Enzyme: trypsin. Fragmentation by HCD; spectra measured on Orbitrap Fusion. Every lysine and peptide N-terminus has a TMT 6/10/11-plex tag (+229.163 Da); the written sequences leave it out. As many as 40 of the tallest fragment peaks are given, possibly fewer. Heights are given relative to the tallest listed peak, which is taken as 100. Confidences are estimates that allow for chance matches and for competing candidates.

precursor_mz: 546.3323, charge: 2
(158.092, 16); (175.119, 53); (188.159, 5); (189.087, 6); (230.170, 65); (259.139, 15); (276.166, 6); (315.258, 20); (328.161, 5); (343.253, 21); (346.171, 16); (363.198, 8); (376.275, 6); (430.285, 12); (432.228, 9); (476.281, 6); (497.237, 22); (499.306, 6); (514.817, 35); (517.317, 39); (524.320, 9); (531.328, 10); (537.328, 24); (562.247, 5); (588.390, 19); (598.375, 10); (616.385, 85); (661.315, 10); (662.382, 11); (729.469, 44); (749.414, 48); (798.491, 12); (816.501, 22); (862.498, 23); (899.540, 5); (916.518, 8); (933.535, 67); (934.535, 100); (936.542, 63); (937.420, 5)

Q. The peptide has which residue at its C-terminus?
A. R, that is, arginine.

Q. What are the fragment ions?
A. 158.092 y1-NH3, 175.119 y1, 189.087 ST internal, 230.170 cleaved tag, 259.139 y2-NH3, 276.166 y2, 315.258 a1, 343.253 b1, 346.171 y3-NH3, 363.198 y3, 430.285 b2, 476.281 y4, 499.306 b3-H2O, 517.317 b3, 537.328 parent-H2O++, 588.390 a4, 598.375 b4-H2O, 616.385 b4, 662.382 y6, 729.469 b5, 749.414 y7, 798.491 b6-H2O, 816.501 b6, 899.540 b7-H2O

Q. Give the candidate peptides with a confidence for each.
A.
- LSSVISTR [firm]

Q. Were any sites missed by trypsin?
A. No.